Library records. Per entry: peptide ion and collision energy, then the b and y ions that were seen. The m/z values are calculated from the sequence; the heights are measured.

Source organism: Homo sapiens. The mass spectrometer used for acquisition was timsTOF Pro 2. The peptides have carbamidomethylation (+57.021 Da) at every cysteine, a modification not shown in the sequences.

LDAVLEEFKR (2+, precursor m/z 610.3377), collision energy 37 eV
  [229.118, 30] b2
  [300.155, 57] b3
  [399.224, 26] b4
  [450.282, 42] y3
  [579.325, 19] y4
  [708.367, 67] y5
  [770.393, 16] b7
  [821.452, 100] y6
  [920.520, 38] y7
  [991.557, 32] y8
  [1045.556, 20] b9
  [1106.584, 18] y9

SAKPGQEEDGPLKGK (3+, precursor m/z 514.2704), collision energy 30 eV
  [332.229, 12] y3
  [441.246, 25] b5
  [542.366, 72] y5
  [599.388, 30] y6
  [669.338, 69] b13++
  [691.867, 83] y13++
  [698.347, 91] b7
  [714.414, 68] y7
  [727.386, 73] y14++
  [843.457, 100] y8
  [972.500, 41] y9
  [1100.558, 55] y10
  [1157.580, 29] y11

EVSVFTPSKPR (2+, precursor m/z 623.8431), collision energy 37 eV
  [316.150, 87] b3
  [415.219, 56] b4
  [487.299, 30] y4
  [584.352, 71] y5
  [685.399, 88] y6
  [832.468, 76] y7
  [931.536, 57] y8
  [1018.568, 100] y9

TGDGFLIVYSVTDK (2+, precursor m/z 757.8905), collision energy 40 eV
  [331.125, 47] b4
  [363.187, 71] y3
  [462.256, 42] y4
  [478.193, 100] b5
  [549.288, 47] y5
  [591.277, 91] b6
  [704.361, 48] b7
  [712.351, 43] y6
  [803.430, 58] b8
  [811.420, 74] y7
  [924.504, 32] y8
  [1037.588, 48] y9
  [1184.656, 23] y10
  [1241.678, 41] y11
  [1356.705, 18] y12

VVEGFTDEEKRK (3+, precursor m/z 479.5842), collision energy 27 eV
  [431.309, 49] y3
  [453.238, 50] y7++
  [526.772, 44] y8++
  [555.283, 100] y9++
  [560.352, 35] y4
  [619.804, 77] y10++
  [669.338, 45] y11++
  [689.394, 37] y5
  [804.421, 16] y6
  [905.469, 18] y7
  [1109.559, 26] y9

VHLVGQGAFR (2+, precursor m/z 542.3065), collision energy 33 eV
  [237.135, 47] b2
  [350.219, 58] b3
  [450.246, 25] y4
  [578.305, 64] y5
  [635.326, 42] y6
  [734.394, 55] y7
  [847.478, 100] y8

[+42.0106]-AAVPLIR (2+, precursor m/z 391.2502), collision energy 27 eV
  [284.160, 41] b3
  [288.203, 9] y2
  [401.287, 48] y3
  [494.297, 24] b5
  [498.340, 26] y4
  [597.408, 100] y5
  [668.445, 21] y6

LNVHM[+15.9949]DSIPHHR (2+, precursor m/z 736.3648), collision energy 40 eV
  [312.178, 54] y2
  [327.203, 39] b3
  [449.237, 31] y3
  [464.262, 31] b4
  [546.290, 100] y4
  [611.297, 40] b5
  [726.324, 79] b6
  [746.406, 23] y6
  [861.433, 36] y7
  [926.440, 22] b8
  [1008.468, 34] y8
  [1145.527, 10] y9
  [1297.611, 20] b11